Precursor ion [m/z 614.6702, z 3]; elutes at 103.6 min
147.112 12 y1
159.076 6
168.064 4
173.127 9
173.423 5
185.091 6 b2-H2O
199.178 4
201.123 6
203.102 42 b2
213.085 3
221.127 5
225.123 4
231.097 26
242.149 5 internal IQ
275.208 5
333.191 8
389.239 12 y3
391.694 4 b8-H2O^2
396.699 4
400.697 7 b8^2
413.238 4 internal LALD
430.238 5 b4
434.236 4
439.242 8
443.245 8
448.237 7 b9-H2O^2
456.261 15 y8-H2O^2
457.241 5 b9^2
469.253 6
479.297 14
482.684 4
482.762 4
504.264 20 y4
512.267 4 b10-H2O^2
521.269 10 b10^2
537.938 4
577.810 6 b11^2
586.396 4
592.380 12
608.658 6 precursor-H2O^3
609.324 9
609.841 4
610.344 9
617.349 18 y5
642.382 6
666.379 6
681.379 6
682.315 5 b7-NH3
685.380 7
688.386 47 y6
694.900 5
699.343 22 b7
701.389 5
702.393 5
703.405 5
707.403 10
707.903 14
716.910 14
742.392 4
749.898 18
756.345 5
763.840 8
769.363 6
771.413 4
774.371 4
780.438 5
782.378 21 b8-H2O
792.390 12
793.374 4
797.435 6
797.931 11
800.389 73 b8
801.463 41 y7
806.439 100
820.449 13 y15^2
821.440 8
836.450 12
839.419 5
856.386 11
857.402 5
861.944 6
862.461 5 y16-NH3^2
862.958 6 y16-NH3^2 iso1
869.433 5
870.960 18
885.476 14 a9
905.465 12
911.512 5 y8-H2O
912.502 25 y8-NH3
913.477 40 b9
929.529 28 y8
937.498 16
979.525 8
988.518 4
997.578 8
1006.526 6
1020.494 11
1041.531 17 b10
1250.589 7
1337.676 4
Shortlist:
#1 TTARPGDTIQLALDLEK	99%
PTMs: none; Formula: C79H136N22O28; Monoisotopic mass: 1840.9894 Da; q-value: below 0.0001; Organism: Enterocloster hominis
Likely co-fragmented peptide: TELERYLTEDLGFKK (3+, m/z 614.66): b2 = 231.097, y2 = 275.208, y4 = 479.297, y5 = 592.380, y6 = 707.403, b6 = 792.390, y7 = 836.450, b7 = 905.465, y8 = 937.498, b10 = 1250.589

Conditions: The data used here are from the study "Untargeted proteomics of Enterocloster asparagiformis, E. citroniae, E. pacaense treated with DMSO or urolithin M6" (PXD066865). Sample details: material: cell lysate; treatment: vehicle (DMSO); time: 4 h. Digested with trypsin. These spectra were measured on Orbitrap Fusion.